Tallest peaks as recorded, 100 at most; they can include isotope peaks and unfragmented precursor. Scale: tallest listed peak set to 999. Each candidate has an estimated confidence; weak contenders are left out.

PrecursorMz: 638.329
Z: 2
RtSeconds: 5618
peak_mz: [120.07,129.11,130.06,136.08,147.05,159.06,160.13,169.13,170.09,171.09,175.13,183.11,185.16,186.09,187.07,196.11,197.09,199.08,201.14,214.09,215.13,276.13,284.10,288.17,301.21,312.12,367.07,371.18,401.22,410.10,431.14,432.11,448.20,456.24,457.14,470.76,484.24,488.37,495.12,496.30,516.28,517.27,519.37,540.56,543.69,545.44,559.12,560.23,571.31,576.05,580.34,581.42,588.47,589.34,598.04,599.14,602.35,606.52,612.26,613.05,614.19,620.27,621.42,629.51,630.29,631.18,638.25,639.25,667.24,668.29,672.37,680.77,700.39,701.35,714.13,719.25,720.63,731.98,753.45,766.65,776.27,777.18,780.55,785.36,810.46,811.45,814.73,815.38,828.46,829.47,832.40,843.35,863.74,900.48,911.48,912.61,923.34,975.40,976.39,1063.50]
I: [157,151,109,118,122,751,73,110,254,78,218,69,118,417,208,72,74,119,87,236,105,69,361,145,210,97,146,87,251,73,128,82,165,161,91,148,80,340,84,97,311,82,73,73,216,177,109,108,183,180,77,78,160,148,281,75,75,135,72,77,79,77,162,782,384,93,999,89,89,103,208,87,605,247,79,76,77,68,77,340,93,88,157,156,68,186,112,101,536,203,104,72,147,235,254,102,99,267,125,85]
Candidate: WNM(ox)QALDIIR (0.99)
Molecular formula: C56H90N16O16S
Explained intensity: 29%
Protein: Midasin (Mdn1, A2ANY6)
Protein's organism: Mus musculus
Precursor neutral mass: 1274.643 Da
Assignments: {"700.39": "y6", "828.46": "y7", "284.10": "b2-NH3", "488.37": "y8 2+", "516.28": "y4", "975.40": "y8", "401.22": "y3", "701.35": "y6 iso1", "175.13": "y1", "301.21": "b2", "829.47": "y7 iso1", "811.45": "y7-NH3", "576.05": "b4", "545.44": "y9 2+", "448.20": "b3", "288.17": "y2", "431.14": "b3-NH3", "976.39": "y8 iso1", "559.12": "b4-NH3", "517.27": "y4 iso1", "810.46": "y7-H2O"}

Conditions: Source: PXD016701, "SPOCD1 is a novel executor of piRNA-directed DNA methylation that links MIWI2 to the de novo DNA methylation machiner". Organism(s): Mus musculus. Digestion was done with trypsin. Instrument: Orbitrap Fusion Lumos, HCD. The fragment scans are low resolution (about ±0.5 m/z).